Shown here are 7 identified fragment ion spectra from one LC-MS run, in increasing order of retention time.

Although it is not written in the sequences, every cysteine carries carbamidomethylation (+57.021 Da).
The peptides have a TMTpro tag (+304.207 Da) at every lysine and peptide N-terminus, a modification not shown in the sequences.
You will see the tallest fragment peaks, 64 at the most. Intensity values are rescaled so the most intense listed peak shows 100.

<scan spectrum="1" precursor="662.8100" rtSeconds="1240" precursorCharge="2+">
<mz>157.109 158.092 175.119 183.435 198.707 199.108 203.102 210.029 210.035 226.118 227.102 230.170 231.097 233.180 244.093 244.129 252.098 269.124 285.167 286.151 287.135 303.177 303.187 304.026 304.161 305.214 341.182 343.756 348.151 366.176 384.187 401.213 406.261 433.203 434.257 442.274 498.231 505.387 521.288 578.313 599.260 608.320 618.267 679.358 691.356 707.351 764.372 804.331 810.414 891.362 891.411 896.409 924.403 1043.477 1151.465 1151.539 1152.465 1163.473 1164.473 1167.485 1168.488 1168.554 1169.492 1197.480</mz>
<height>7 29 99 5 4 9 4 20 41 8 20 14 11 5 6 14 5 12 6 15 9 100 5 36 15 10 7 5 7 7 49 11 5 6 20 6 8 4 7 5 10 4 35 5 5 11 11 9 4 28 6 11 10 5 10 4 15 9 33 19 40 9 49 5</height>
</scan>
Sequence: ESGEGCPER
Chance of being right: 0.99
Molecular formula: C46[13C]7H86N14[15N]2O21S
Matched intensity: 41%
From protein: 17S U2 SnRNP complex component HTATSF1 (Htatsf1, A6KSQ2)
Location: 490-498
Protein's organism: Rattus norvegicus
Annotation: {"y_1": 175.119, "y_3-NH3": 384.187, "y_5": 618.267, "y_1-NH3": 158.092, "y_8": 891.362, "b_1": 434.257, "y_2-H2O": 286.151, "y_2": 304.161, "b_4": 707.351, "b_5": 764.372, "a_6": 896.409, "y_3": 401.213, "tag ion": 305.214, "b_6": 924.403, "y_7": 804.331, "y_2-NH3": 287.135, "y_1-H2O": 157.109, "b_2": 521.288, "internal GEG": 244.093, "a_1": 406.261, "b_3": 578.313, "a_4": 679.358}

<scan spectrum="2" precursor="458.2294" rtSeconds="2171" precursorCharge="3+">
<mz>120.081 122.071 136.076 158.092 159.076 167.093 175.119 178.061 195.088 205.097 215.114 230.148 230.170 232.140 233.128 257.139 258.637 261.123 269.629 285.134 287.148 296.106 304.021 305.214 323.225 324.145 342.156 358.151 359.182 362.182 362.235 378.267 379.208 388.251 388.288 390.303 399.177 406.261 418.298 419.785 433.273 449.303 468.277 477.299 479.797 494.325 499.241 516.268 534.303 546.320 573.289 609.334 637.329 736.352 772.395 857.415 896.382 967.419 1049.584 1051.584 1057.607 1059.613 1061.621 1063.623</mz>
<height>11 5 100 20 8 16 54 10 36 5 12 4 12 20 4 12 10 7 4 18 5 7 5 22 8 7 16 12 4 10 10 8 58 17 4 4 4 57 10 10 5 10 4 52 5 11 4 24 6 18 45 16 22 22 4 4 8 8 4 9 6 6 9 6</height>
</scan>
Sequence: TACYGHFGR
Chance of being right: 0.99
Molecular formula: C54[13C]7H90N16[15N]2O16S
Matched intensity: 76%
From protein: S-adenosylmethionine synthase isoform type-1 (Mat1a, P13444)
Location: 376-384
Protein's organism: Rattus norvegicus
Annotation: {"Y immonium": 136.076, "y_3": 379.208, "b_1": 406.261, "y_1": 175.119, "b_2": 477.299, "y_5": 573.289, "internal GH": 195.088, "y_4": 516.268, "b_3": 637.329, "y_6": 736.352, "tag ion": 305.214, "y_2": 232.140, "y_1-NH3": 158.092, "internal HF": 285.134, "a_3": 609.334, "internal GH-CO": 167.093, "internal GHF": 342.156, "internal YGH": 358.151, "internal HF-CO": 257.139, "y_2-NH3": 215.114, "F immonium": 120.081, "y_4++": 258.637, "a_2": 449.303, "y_3-NH3": 362.182, "a_1": 378.267, "y_7": 896.382, "y_8": 967.419, "y_5++": 287.148, "internal FG": 205.097, "y_4-NH3": 499.241, "b_5": 857.415, "internal GHFG": 399.177}

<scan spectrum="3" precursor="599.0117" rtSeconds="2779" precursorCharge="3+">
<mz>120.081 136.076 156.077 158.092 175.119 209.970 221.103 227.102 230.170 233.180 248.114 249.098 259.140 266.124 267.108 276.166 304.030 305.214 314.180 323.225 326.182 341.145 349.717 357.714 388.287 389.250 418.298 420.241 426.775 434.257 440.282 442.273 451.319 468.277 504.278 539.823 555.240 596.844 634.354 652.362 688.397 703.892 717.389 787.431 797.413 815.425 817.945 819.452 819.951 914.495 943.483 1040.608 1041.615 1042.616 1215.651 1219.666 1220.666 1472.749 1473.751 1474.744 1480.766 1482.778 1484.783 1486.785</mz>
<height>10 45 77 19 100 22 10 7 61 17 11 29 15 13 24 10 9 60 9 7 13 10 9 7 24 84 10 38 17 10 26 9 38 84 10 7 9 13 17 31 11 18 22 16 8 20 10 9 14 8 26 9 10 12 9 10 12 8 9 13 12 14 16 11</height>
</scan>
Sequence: DKPENVDITR
Chance of being right: 0.99
Molecular formula: C65[13C]14H133N17[15N]4O25
Matched intensity: 35%
Annotation: {"y_1": 175.119, "y_3": 389.250, "tag ion": 305.214, "b_1": 420.241, "y_8": 943.483, "y_6": 717.389, "y_1-NH3": 158.092, "b_7++": 703.892, "b_2++": 426.775, "y_2-NH3": 259.140, "b_5++": 596.844, "y_9++": 688.397, "y_2": 276.166, "internal PEN": 341.145, "y_4": 504.278, "internal PENVD": 555.240, "b_4++": 539.823}

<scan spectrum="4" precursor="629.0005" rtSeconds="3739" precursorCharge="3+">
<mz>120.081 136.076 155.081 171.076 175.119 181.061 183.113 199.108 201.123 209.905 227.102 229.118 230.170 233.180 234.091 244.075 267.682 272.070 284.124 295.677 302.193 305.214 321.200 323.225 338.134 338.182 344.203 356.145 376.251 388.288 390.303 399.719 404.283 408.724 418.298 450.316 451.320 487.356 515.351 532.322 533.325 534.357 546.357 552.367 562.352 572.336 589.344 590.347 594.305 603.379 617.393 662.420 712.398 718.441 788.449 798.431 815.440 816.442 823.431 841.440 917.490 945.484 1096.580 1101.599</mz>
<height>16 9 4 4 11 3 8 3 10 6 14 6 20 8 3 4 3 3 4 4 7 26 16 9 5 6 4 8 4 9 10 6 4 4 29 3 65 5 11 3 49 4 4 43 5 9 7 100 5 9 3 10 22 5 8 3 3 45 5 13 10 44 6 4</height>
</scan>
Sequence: LDGPEEVECTK
Chance of being right: 0.99
Molecular formula: C68[13C]14H135N15[15N]4O28S
Matched intensity: 69%
From protein: Beta-2-glycoprotein 1 (Apoh, P26644)
Location: 192-202
Protein's organism: Rattus norvegicus
Annotation: {"b_3": 590.347, "y_1": 451.320, "b_2": 533.325, "b_5": 816.442, "b_6": 945.484, "y_2": 552.367, "b_1": 418.298, "tag ion": 305.214, "y_3": 712.398, "internal PE": 227.102, "y_4": 841.440, "a_6": 917.490, "internal EV-CO": 201.123, "a_1": 390.303, "b_3-H2O": 572.336, "a_5": 788.449, "internal PEE": 356.145, "internal EV": 229.118, "y_4-H2O": 823.431, "internal PEE-H2O": 338.134, "a_3": 562.352, "y_2-H2O": 534.357, "internal GPE": 284.124, "internal GP": 155.081, "internal PE-CO": 199.108, "y_2-H2O++": 267.682, "b_5-H2O": 798.431}

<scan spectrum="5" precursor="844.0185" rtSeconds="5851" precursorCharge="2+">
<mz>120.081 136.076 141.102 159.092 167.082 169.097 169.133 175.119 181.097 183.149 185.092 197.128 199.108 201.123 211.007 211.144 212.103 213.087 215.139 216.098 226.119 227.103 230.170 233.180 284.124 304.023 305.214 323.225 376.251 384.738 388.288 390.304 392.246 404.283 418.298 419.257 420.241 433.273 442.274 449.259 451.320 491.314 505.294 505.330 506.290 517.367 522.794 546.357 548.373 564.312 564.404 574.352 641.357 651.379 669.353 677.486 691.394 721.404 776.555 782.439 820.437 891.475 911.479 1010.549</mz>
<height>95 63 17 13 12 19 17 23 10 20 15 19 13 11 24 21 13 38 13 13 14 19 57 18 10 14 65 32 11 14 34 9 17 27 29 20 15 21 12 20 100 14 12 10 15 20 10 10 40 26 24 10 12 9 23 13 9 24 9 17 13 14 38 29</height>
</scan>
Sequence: NSYLEVLLK
Chance of being right: 0.99
Molecular formula: C66[13C]14H133N13[15N]4O21
Matched intensity: 30%
From protein: Protein disulfide-isomerase A6 (Pdia6, Q63081)
Location: 314-322
Protein's organism: Rattus norvegicus
Annotation: {"y_1": 451.320, "tag ion": 305.214, "Y immonium": 136.076, "b_5": 911.479, "b_6": 1010.549, "y_2": 564.404, "b_3": 669.353, "b_1": 419.257, "b_4": 782.439, "b_2": 506.290, "y_3": 677.486, "a_3": 641.357, "y_4": 776.555}

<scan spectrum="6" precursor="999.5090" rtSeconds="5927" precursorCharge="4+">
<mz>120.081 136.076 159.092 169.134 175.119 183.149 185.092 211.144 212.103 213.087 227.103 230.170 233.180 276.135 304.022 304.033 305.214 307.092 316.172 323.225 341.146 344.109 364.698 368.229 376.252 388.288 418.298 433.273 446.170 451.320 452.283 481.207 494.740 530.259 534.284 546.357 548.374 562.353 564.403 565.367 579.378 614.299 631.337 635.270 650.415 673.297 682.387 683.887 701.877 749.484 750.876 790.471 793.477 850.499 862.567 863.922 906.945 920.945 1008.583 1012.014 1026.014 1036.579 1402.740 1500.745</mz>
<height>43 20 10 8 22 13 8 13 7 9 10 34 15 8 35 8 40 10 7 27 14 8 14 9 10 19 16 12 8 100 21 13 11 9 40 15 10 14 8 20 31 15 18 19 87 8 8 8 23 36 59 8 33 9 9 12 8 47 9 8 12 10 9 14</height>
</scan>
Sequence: FILDGWHEM[Oxidation]DPENPLFQPSPSM[Oxidation]NNLVAQK
Chance of being right: 0.90
Molecular formula: C167[13C]14H274N40[15N]4O53S2
Matched intensity: 42%
Annotation: {"y_1": 451.320, "y_3": 650.415, "F immonium": 120.081, "tag ion": 305.214, "y_4": 749.484, "b_4": 793.477, "y_2": 579.378, "b_1": 452.283, "b_2": 565.367, "b_10-CH4SO": 1500.745, "internal PEN": 341.146, "y_2-NH3": 562.353, "W immonium": 159.092, "b_6": 1036.579, "b_5": 850.499, "a_6": 1008.583, "y_5": 862.567, "internal PSM[Oxidation]NNL": 673.297, "internal PSM[Oxidation]N": 446.170}

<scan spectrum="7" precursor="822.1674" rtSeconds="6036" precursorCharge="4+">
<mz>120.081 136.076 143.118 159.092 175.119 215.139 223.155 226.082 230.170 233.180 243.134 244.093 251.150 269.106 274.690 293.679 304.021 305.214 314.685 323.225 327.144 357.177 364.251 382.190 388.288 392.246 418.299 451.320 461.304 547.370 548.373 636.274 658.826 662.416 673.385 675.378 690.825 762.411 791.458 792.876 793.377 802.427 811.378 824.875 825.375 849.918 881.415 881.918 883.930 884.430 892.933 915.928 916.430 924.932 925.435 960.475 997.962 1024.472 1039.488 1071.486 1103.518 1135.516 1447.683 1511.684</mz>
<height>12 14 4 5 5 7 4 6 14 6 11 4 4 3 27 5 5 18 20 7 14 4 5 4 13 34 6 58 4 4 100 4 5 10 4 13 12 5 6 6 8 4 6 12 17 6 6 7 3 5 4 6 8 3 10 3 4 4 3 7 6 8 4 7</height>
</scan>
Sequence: SPWSM[Oxidation]DENLMHISYEAGILENPK
Chance of being right: 0.99
Molecular formula: C133[13C]14H227N31[15N]4O45S2
Matched intensity: 66%
From protein: Argininosuccinate synthase (Ass1, P09034)
Location: 177-199
Protein's organism: Rattus norvegicus
Annotation: {"y_2": 548.373, "y_1": 451.320, "b_1": 392.246, "y_2++": 274.690, "tag ion": 305.214, "b_11++ M+1": 825.375, "Y immonium": 136.076, "b_3": 675.378, "b_11++": 824.875, "internal LE": 243.134, "y_3": 662.416, "b_13-H2O++ M+1": 916.430, "b_12++ M+1": 881.918, "internal LE-CO": 215.139, "b_10": 1511.684, "internal EN-H2O": 226.082, "b_13-H2O++": 915.928, "b_12++": 881.415, "y_4": 791.458, "W immonium": 159.092, "b_4": 762.411, "a_1": 364.251, "internal HI-CO": 223.155, "internal HI": 251.150, "a_2": 461.304, "b_6": 1024.472, "b_10-CH4SO": 1447.683, "internal ENL": 357.177, "internal EN": 244.093, "internal LMH": 382.190, "internal MH": 269.106, "b_13++": 924.932, "b_6-CH4SO": 960.475}

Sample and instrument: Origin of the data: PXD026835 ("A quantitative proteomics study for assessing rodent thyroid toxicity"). Material from Rattus norvegicus was analysed. Recorded for this sample: strain: Wistar (RjHan:WI), male; material: liver; fraction: 2. Proteolysis was carried out with trypsin. How were the spectra acquired? On Q Exactive HF, using HCD.